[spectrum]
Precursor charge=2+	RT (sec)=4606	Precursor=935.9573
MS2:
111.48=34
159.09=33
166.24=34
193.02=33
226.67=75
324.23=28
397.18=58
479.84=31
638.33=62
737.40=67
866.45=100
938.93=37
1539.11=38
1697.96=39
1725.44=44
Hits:
1. [TMTpro]-C[Methylthio]IAVEPGNQWFVTG | low, 60%
Interpreted peaks: 159.09 [immonium W]; 397.18 [int(PGNQ)]; 638.33 [b(3)]; 737.40 [b(4)]; 866.45 [b(5)]

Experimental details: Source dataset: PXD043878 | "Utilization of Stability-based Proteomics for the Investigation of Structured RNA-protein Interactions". The analysed material came from Homo sapiens. Recorded for this sample: strain: LNCaP; material: nuclear lysate. Digested with trypsin. Peptides were fragmented with HCD and the spectra were recorded on Orbitrap Exploris 480.